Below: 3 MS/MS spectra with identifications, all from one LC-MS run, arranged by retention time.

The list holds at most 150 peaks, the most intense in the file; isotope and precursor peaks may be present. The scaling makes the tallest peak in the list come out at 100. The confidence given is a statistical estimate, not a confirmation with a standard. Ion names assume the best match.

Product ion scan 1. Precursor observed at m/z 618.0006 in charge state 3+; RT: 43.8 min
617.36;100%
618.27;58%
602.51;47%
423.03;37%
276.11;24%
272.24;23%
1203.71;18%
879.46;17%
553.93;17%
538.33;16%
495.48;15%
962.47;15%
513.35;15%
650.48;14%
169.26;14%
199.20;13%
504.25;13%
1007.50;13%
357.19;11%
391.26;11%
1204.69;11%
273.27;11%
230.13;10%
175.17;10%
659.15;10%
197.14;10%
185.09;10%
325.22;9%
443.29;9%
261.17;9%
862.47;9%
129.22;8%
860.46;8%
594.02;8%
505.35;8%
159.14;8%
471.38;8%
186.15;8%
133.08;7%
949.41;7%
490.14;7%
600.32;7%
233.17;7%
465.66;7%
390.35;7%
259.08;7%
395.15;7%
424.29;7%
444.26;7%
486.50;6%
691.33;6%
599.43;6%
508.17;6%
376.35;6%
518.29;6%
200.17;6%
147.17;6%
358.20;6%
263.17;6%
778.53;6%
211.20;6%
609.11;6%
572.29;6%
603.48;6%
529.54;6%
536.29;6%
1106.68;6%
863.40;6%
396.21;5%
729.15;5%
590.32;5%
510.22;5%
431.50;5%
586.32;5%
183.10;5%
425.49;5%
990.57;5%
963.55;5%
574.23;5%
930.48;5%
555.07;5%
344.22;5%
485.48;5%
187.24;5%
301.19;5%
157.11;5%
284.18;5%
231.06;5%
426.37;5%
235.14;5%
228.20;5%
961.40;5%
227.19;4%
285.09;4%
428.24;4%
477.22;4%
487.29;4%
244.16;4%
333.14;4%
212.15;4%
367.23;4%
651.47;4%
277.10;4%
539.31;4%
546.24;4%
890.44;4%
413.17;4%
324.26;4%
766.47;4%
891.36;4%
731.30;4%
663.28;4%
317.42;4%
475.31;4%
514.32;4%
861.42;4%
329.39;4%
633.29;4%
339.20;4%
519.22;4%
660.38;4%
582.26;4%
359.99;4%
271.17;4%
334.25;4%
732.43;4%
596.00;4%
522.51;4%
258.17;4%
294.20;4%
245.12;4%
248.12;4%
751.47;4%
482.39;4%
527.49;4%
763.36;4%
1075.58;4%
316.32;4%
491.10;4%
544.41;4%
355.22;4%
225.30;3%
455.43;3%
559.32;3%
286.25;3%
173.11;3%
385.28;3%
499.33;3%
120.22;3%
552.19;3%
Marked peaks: 120.22 = immonium F, 133.08 = a1, 147.17 = y1, 276.11 = b2, 395.15 = a3, 423.03 = b3, 495.48 = y8-H2O 2+ or y4-H2O, 504.25 = y8 2+, 513.35 = y4, 514.32 = y4 M+1, 536.29 = b4, 553.93 = y9 2+, 602.51 = y10 2+, 650.48 = y5, 651.47 = y5 M+1, 659.15 = y11 2+, 778.53 = y6, 879.46 = y7, 1007.50 = y8, 1106.68 = y9, 1203.71 = y10, 1204.69 = y10 M+1
Ranked matches:
1. C(cam)DFLIPVQTQHPIRK, probability 99%
PTMs: carbamidomethylation on C1
Chemical formula: C83H134N24O22S
Theoretical neutral mass: 1850.9825 Da
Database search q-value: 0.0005
From protein: Glucose-6-phosphate isomerase (GPI, P06744)
Position in protein: 404-418
Taxon: Homo sapiens
Observed mass: 1850.980 Da

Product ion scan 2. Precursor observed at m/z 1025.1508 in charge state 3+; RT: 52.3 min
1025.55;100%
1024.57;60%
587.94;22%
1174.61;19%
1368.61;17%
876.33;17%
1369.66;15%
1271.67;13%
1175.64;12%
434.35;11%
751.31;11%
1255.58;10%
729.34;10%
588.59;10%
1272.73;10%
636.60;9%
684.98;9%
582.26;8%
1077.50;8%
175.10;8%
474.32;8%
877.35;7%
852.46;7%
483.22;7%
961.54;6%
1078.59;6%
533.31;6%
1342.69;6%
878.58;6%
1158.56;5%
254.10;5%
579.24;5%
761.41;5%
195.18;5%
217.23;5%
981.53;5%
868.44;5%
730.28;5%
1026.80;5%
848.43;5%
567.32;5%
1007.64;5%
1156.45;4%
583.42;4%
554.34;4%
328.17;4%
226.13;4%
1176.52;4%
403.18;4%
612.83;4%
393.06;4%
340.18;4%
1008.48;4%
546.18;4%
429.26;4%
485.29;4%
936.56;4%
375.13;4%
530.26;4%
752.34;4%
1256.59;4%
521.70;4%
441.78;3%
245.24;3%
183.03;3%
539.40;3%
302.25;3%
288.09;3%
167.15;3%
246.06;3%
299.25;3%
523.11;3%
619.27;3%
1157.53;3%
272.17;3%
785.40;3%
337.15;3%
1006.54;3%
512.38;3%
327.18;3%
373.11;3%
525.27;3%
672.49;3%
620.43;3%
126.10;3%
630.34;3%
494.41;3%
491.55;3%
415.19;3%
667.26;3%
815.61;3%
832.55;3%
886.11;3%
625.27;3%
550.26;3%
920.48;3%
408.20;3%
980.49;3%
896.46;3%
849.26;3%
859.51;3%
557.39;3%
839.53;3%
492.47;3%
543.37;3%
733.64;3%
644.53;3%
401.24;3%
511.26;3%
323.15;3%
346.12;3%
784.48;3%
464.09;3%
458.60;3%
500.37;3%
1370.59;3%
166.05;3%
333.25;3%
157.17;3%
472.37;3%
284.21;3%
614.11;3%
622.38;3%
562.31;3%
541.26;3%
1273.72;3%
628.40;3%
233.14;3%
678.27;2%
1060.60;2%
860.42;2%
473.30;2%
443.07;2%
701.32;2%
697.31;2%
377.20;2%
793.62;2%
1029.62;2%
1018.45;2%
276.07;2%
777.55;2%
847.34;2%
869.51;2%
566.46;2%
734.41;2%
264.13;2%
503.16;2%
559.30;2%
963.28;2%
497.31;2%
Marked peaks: 157.17 = y1-H2O, 175.10 = y1, 333.25 = y3, 340.18 = b3, 483.22 = a5, 511.26 = b5, 550.26 = y5-NH3, 567.32 = y5, 582.26 = b6, 587.94 = b11 2+ or y11 2+, 636.60 = y12 2+ or b12 2+, 684.98 = y13 2+, 729.34 = b7, 730.28 = b7 M+1, 751.31 = y7, 752.34 = y7 M+1, 852.46 = y8, 876.33 = b8, 877.35 = b8 M+1, 980.49 = y9, 1077.50 = y10, 1078.59 = y10 M+1, 1156.45 = b11-H2O, 1157.53 = b11-H2O M+1, 1174.61 = y11, 1175.64 = y11 M+1, 1271.67 = y12, 1272.73 = y12 M+1, 1368.61 = y13, 1369.66 = y13 M+1
Ranked matches:
1. SDHGNAFFPNSPSPFTPPPPQTPSPHGTR isolated at M+2, probability 95%
PTMs: none
Chemical formula: C138H195N39O42
Theoretical neutral mass: 3070.4322 Da
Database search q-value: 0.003
From protein: Son of sevenless homolog 1 (SOS1, Q07889)
Position in protein: 1242-1270
Taxon: Homo sapiens
Observed mass: 3072.431 Da (M+2 peak)

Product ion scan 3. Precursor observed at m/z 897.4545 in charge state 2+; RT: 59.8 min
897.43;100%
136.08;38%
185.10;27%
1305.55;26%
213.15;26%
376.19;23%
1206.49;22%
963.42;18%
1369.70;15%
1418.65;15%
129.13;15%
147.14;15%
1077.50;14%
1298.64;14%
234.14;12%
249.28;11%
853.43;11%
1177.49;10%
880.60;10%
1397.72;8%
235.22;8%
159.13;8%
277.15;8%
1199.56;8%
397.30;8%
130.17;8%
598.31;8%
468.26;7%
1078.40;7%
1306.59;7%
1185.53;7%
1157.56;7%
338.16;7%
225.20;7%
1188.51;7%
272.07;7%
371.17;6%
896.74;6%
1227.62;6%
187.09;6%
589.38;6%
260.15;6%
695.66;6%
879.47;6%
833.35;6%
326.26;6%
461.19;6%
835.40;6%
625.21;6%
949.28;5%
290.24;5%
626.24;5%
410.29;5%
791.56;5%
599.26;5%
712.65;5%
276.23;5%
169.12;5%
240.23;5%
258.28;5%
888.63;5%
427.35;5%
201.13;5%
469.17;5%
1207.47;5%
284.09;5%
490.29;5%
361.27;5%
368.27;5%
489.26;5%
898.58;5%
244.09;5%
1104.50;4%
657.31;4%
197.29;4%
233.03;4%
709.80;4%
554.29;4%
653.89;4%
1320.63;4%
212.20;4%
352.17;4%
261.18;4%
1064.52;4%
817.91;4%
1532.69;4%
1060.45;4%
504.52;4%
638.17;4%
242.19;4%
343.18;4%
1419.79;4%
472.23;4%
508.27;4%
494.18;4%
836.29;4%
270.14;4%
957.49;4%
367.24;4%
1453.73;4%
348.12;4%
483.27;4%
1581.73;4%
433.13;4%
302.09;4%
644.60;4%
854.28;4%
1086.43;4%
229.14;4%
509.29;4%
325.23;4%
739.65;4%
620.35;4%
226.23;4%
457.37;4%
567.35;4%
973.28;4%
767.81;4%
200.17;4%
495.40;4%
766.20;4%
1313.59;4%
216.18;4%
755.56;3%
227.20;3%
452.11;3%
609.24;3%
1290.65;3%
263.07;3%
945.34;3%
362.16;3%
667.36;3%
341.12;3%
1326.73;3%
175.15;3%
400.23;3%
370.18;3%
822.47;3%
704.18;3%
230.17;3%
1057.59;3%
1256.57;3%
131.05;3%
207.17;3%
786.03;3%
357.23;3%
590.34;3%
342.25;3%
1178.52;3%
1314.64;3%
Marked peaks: 129.13 = y1-H2O, 136.08 = immonium Y, 147.14 = y1, 185.10 = a2, 213.15 = b2, 234.14 = y2, 348.12 = a3, 376.19 = b3, 397.30 = y3, 468.26 = y4, 489.26 = b4, 567.35 = y5, 791.56 = y14 2+, 835.40 = b7-H2O, 836.29 = b7-H2O M+1, 853.43 = b7, 854.28 = b7 M+1, 888.63 = p-H2O 2+, 1064.52 = b10, 1188.51 = y11-H2O, 1206.49 = y11, 1207.47 = y11 M+1, 1227.62 = b11, 1305.55 = y12, 1306.59 = y12 M+1, 1326.73 = b12, 1397.72 = b13, 1418.65 = y13, 1419.79 = y13 M+1, 1581.73 = y14
Ranked matches:
1. LVYLVENPGGYVAYSK with a sodium ion in place of a proton (+21.982 Da) (unlocalised), probability 90%
From protein: Transferrin receptor protein 1 (TFRC, P02786)
Position in protein: 209-224
Taxon: Homo sapiens
Observed mass: 1792.894 Da

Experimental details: Species sampled: Homo sapiens. Cells lysed in T-PER with sonication, FASP trypsin digestion, high-pH reversed-phase tip fractionation into six fractions; nanoLC C18 80-min gradient on Orbitrap Fusion Lumos, DDA with HCD and ion-trap MS2. Experimental condition: run type: fraction series; strain: HCCLM3; material: cultured cells; health: hepatocellular carcinoma; medium: DMEM with 10% fetal bovine serum; extract: whole-cell lysate tryptic peptides, high-pH reversed-phase fractionated; fraction: 6. For digestion, trypsin was used. The experiment used HCD for fragmentation. Fragments were measured at unit resolution, so match them within 0.5 m/z.